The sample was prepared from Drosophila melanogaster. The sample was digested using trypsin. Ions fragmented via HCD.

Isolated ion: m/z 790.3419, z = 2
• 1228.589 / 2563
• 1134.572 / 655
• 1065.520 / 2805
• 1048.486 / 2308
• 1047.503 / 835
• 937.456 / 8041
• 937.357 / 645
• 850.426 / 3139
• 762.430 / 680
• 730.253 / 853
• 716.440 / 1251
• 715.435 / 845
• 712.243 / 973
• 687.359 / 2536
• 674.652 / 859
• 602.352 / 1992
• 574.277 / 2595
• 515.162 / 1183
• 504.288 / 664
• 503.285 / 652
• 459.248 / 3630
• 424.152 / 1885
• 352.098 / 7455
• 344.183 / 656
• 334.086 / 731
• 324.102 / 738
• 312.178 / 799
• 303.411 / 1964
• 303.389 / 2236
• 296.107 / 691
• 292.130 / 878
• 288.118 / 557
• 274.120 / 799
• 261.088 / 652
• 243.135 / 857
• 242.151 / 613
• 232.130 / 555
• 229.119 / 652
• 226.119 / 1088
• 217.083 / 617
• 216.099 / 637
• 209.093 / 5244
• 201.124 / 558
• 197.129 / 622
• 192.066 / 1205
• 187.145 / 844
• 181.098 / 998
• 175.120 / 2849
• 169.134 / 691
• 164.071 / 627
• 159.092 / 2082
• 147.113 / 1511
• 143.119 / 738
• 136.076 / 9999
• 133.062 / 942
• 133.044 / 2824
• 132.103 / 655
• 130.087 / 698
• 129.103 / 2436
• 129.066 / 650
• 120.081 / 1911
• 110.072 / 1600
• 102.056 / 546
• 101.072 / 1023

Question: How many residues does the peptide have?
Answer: 11 amino acid residues.

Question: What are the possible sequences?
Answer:
  (+27.99)-YC(+57.02)YQSYIDFHR | highly likely, 90%

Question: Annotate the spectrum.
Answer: 136.076 is imm Y | 937.456 is y7 | 352.098 is b2 | 459.248 is y3 | 850.426 is y6 | 175.120 is y1 | 133.044 is imm C(cam) | 1065.520 is y8 | 574.277 is y4 | 1228.589 is y9 | 687.359 is y5 | 1048.486 is y8-NH3 | 120.081 is imm F | 110.072 is imm H | 192.066 is b1 | 515.162 is b3 | 101.072 is imm Q | 712.243 is b5-H2O | 292.130 is int. YQ | 730.253 is b5 | 1047.503 is y8-H2O | 312.178 is y2 | 324.102 is a2 | 334.086 is b2-H2O | 344.183 is y5^2 | 229.119 is int. ID | 216.099 is int. QS | 164.071 is a1 | 201.124 is int. ID-CO